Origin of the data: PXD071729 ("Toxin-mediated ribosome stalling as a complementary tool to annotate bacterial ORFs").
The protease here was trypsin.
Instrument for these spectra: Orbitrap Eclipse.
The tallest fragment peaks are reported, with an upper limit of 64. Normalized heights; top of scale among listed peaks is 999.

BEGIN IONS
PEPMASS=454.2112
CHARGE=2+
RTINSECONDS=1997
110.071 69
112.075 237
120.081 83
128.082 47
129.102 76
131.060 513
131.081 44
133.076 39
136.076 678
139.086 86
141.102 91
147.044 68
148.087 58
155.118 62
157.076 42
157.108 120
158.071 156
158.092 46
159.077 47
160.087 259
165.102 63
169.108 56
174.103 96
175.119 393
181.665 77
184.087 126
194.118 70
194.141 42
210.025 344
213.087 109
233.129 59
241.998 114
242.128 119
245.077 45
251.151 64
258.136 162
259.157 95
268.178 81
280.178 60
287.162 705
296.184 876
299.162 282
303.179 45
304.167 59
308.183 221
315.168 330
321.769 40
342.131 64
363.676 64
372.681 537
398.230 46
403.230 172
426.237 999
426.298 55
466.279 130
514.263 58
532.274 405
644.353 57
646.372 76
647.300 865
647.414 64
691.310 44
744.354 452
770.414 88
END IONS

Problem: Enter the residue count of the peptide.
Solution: A total of 7 residues.

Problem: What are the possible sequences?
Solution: YPDEVER - confident, 99%

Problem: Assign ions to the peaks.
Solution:
136.076 Y immonium
157.108 y1-18
158.092 y1-17
175.119 y1
233.129 a2
342.131 PDE internal
363.676 y6-18^2
372.681 y6^2
403.230 y3
514.263 y4-18
532.274 y4
647.300 y5
744.354 y6

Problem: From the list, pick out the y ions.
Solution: y1, y3, y4, y5 and y6.

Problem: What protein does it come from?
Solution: Glutamine--fructose-6-phosphate aminotransferase [isomerizing] (glmS, P9WN49), residues 438 to 444.

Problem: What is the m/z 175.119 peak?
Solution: m/z 175.119, ion y1, the last residue (R), charge 1+.

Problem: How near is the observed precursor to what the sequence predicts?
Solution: The error is -0.5 ppm relative to the theoretical m/z of 454.2114.